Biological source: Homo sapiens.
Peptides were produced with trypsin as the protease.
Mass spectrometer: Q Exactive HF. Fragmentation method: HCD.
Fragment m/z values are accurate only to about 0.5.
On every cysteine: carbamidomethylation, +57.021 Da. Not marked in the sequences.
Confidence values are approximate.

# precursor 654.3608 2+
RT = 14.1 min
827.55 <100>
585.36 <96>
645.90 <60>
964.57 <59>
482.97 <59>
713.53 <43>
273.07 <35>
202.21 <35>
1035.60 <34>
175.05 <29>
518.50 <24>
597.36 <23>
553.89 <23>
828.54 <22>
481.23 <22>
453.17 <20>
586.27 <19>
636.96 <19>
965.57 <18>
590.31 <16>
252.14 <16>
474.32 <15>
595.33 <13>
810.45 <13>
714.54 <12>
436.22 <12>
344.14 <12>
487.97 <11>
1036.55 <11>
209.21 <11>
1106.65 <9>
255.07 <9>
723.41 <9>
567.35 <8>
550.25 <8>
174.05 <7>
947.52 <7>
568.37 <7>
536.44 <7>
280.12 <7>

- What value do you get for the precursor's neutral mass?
  From (m/z − 1.00728) × 2 we get 1306.707 Da.

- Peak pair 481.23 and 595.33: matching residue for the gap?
  That is a gap of 114.10, so it matches asparagine (N) (residue mass 114.04).

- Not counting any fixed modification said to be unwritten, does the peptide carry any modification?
  No modifications to list.

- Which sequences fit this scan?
  * NSAAHNKPSLIR, 99%

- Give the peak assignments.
  174.05 (a2) | 175.05 (y1) | 202.21 (b2) | 255.07 (b3-H2O) | 273.07 (b3) | 344.14 (b4) | 453.17 (a5) | 481.23 (b5) | 482.97 (y8 2+) | 518.50 (y9 2+) | 553.89 (y10 2+) | 585.36 (y5) | 586.27 (y5 iso1) | 595.33 (b6) | 597.36 (y11 2+) | 713.53 (y6) | 714.54 (y6 iso1) | 723.41 (b7) | 810.45 (y7-NH3) | 827.55 (y7) | 828.54 (y7 iso1) | 947.52 (y8-NH3) | 964.57 (y8) | 965.57 (y8 iso1) | 1035.60 (y9) | 1036.55 (y9 iso1) | 1106.65 (y10)

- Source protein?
  Cullin-associated NEDD8-dissociated protein 1 (CAND1, Q86VP6), residues 1031 to 1042.

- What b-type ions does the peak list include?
  b2, b3, b4, b5, b6 and b7.

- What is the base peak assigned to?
  Identity of m/z 827.55: y7 - the last 7 residues (NKPSLIR), charge 1+.

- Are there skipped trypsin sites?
  None present.